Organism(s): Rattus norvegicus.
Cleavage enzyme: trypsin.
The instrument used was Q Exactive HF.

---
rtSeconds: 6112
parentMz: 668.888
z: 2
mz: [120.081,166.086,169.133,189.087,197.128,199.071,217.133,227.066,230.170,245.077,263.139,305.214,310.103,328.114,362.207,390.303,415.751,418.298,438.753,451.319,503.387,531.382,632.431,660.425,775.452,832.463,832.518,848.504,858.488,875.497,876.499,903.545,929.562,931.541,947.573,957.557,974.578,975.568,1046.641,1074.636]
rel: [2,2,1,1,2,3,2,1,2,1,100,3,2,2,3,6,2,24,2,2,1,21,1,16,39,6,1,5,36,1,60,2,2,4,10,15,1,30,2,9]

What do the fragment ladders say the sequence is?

In neutral form, the 2+ precursor at m/z 668.888 has a mass of 1335.761 Da.

y ladder (C-terminus first), start = water + proton (19.018):
y1 166.086: +147.068 = F
y2 263.139: +97.053 = P
y3 362.207: +99.068 = V
Going from the last y ion to the whole peptide (MH+): 974.56 = a stretch of undetermined residues

We read the b series from the N-terminus, starting from a proton (1.007):
b1 418.298: +417.291 = L/I with the terminal +304.21
b2 531.382: +113.084 = L/I
b3 660.425: +129.043 = E
b4 775.452: +115.027 = D
b5 876.499: +101.047 = T
b6 975.568: +99.069 = V
b7 1074.636: +99.068 = V
Interval from the last b ion to the full peptide (MH+ less H2O): 244.12 = perhaps F + P, or L/I + M (order unknown)

Match: (tmtpro)-IIEDTVVPF, calculated mass 1335.761 Da. Telling L from I takes more than these masses.

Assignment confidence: 99%
Peak annotations:
* 120.081 = imm(F)
* 166.086 = y1
* 169.133 = internal-VP-CO
* 197.128 = internal-VP
* 227.066 = internal-ED-H2O
* 245.077 = internal-ED
* 263.139 = y2
* 305.214 = cleaved tag
* 362.207 = y3
* 390.303 = a1
* 418.298 = b1
* 503.387 = a2
* 531.382 = b2
* 632.431 = a3
* 660.425 = b3
* 775.452 = b4
* 848.504 = a5
* 858.488 = b5-H2O
* 876.499 = b5
* 947.573 = a6
* 957.557 = b6-H2O
* 975.568 = b6
* 1046.641 = a7
* 1074.636 = b7